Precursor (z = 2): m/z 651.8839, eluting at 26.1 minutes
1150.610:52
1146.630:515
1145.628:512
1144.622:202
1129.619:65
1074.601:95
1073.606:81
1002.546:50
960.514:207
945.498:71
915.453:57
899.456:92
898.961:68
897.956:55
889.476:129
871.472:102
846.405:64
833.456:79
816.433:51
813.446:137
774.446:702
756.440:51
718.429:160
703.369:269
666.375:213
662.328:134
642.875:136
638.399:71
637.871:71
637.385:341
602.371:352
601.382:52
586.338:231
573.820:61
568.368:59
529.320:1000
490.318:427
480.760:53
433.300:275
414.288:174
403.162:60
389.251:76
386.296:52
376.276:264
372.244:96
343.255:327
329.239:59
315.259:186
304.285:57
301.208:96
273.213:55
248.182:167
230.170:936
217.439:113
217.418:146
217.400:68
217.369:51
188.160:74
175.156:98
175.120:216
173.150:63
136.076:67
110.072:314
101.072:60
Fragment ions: 376.276: y_1 +K[TMT6plex], 433.300: y_2 +G, 490.318: y_3 +G, 637.385: y_4 +F, 774.446: y_5 +H, 889.476: y_6 +D, 960.514: y_7 +A, 480.760: y_7(2+), 343.255: b_1 +[TMT6plex]-L, 414.288: b_2 +A, 529.320: b_3 +D, 666.375: b_4 +H, 813.446: b_5 +F, 871.472: y_6-H2O, 315.259: a_1, 386.296: a_2, 642.875: p-H2O(2+), 110.072: Imm-H, 230.170: tag ion
Candidate sequences:
1. [TMT6plex]-LADHFGGK[TMT6plex] (confidence 99%)
Molecular formula: C54[13C]8H97N13[15N]2O15
Monoisotopic mass: 1301.7498 Da
Precursor error: +2.7 ppm
Measured neutral mass: 1301.753 Da
Order taken from the database: none

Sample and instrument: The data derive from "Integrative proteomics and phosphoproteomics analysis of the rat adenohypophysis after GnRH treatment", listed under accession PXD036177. The biological material was derived from Rattus norvegicus. Sample details: material: adenohypophysis; multiplexed conditions: negative control and GnRH (gonadorelin) treated. Protease for the digest: trypsin. Which instrument and fragmentation? Q Exactive HF and HCD.